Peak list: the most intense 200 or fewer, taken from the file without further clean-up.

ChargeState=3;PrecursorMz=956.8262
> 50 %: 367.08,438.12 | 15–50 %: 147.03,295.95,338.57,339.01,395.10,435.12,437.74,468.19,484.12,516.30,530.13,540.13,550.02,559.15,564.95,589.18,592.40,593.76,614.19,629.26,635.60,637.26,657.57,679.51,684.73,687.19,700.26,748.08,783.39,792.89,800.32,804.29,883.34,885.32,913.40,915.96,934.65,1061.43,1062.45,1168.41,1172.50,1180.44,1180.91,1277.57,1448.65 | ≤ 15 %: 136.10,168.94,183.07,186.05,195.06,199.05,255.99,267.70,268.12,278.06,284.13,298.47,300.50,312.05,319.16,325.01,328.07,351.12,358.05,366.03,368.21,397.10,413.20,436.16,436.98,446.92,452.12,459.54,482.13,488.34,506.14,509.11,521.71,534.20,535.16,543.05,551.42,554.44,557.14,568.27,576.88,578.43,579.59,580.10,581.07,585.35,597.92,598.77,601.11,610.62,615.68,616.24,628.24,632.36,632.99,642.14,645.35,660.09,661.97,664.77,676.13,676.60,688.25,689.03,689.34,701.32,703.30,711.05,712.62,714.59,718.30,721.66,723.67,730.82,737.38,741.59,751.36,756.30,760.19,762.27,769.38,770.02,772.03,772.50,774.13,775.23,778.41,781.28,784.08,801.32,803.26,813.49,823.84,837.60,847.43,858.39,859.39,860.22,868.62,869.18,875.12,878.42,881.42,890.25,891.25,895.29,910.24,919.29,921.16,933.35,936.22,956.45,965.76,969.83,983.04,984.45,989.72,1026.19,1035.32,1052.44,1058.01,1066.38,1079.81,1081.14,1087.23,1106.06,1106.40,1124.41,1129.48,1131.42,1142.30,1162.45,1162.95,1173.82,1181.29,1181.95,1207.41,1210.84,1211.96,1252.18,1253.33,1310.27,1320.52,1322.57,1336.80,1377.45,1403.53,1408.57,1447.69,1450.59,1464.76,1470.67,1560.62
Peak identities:
y7	804.29
y8	933.35
y9	1061.43
y13	1447.69
y14++	781.28
y15++	837.60
y25++	1322.57
b4	367.08
b5	438.12
b6	509.11
b8	703.30
b11	1066.38
y6-NH3	700.26
b3-H2O	278.06
b10-H2O	885.32
a3	268.12
y5 or b7-NH3	589.18
b4 M+1	368.21
Rank 1: (pyro)-QLAAAAPPEAYEILATTLQESQTELAR
Match confidence: fairly confident
Modifications: cyclisation to pyroglutamate on the N-terminus
Formula: C126H202N32O44
Error: +0.5 ppm
Bonds covered: 12 of 26
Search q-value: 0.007
Source protein: Nuclease SbcCD subunit C (Tery_1931, Q113Y8)
Protein positions: 420-446
Species: Trichodesmium erythraeum
Observed mass: 2867.457 Da

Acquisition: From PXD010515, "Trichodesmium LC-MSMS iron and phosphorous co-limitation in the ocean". Species sampled: Trichodesmium erythraeum IMS101. Recorded for this sample: strain: IMS101. Digestion: trypsin. Instrument used: Orbitrap Fusion. The fragment scans are low resolution (about ±0.5 m/z).